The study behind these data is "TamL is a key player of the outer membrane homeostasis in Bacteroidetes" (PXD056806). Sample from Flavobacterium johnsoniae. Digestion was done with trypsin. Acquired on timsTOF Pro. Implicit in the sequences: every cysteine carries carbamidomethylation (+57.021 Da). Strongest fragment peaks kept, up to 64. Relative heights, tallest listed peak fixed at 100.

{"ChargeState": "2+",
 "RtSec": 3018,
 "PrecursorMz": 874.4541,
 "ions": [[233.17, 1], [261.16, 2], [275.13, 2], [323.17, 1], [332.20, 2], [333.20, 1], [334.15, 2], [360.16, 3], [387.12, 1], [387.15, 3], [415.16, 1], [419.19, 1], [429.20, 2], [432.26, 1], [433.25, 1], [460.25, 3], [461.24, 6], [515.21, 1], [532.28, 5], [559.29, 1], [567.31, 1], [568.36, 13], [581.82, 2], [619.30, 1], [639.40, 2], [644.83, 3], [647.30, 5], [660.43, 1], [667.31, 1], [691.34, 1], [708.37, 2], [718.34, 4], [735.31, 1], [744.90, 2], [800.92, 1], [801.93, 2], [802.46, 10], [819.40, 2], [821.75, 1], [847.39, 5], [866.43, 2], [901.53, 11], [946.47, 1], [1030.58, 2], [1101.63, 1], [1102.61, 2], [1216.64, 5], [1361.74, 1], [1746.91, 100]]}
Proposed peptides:
1) FLAQ[Deamidated]ADAEVYAPAKPR (prob. 90%)
PTMs: deamidation on Q4 | Elemental formula: C80H122N20O24 | Calculated mass: 1746.8941 Da | Matched intensity: 35% | Backbone bonds with an ion: 11 of 15 | Protein's organism: Flavobacterium johnsoniae | Residues whose order the peaks leave open: P12-R16
Matched peaks: 568.36 is y5, 901.53 is y8, 802.46 is y7, 461.24 is b4, 647.30 is b6, 847.39 is b8, 1216.64 is y11, 532.28 is b5, 718.34 is b7, 387.15 is int AQ[Deamidated]AD, 1030.58 is y9, 332.20 is b3, 639.40 is y6, 261.16 is b2, 800.92 is y15^2+, 946.47 is b9, 1101.63 is y10